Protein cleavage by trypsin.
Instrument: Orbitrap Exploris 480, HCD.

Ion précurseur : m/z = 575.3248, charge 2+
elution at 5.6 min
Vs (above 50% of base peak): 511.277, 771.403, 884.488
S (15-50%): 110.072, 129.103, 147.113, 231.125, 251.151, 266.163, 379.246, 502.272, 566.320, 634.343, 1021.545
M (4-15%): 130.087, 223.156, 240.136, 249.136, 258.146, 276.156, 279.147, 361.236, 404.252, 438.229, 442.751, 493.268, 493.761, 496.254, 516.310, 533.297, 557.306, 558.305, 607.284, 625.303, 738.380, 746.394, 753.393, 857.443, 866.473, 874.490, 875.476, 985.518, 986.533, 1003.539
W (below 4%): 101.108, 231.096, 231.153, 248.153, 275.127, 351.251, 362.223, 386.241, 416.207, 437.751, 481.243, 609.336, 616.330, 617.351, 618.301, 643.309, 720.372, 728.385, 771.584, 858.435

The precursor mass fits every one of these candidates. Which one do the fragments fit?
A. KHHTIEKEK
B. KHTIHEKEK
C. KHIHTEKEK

Choice C (KHIHTEKEK).

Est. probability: 99%
Labelled peaks: a1 (101.108), immonium H (110.072), y1-H2O (129.103), y1-NH3 (130.087), y1 (147.113), HI-CO internal (223.156), TE internal (231.096), b2-H2O (248.153), b2-NH3 (249.136), HI internal (251.151), y2-H2O (258.146), b2 (266.163), y2 (276.156), a3 (351.251), b3-H2O (361.236), b3-NH3 (362.223), b3 (379.246), y3-H2O (386.241), y3 (404.252), b7^2 (437.751), y7^2 (442.751), IHTE internal (481.243), b8-H2O^2 (493.268), b8-NH3^2 (493.761), HTEK internal (496.254), b8^2 (502.272), y8^2 (511.277), b4 (516.310), y4 (533.297), prec-H2O^2 (566.320), y5-H2O (616.330), b5 (617.351), y5 (634.343), b6-H2O (728.385), b6 (746.394), y6-H2O (753.393), y6 (771.403), y7-H2O (866.473), b7 (874.490), y7 (884.488), b8-H2O (985.518), b8 (1003.539), y8 (1021.545)